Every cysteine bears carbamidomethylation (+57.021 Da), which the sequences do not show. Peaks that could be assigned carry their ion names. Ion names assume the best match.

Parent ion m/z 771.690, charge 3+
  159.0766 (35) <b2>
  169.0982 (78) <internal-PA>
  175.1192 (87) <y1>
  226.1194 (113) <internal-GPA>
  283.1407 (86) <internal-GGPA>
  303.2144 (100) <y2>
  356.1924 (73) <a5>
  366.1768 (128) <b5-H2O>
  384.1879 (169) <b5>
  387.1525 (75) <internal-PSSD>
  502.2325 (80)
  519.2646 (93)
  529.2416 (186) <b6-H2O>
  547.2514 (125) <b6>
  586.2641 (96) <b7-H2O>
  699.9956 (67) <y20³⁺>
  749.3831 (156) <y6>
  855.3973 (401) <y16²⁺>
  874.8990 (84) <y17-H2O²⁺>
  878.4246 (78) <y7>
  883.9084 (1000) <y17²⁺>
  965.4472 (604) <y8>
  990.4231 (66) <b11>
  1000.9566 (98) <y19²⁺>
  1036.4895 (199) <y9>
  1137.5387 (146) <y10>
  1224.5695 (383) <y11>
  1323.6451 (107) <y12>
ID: TGGPAYGPSSDVSTASETESEKR (confidence 0.99)
Elemental formula: C94H149N27O41
Taxon: Homo sapiens

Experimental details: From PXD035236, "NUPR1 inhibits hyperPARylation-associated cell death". The sample was obtained from Homo sapiens. Sample conditions: strain: MiaPaCa-2; material: cell lysate immunoprecipitate; genotype: Flag-NUPR1 overexpression; treatment: glucose starvation; time: 24 h; extract: anti-Flag immunoprecipitation. The protease used was trypsin. Data were collected with HCD fragmentation on Q Exactive Plus.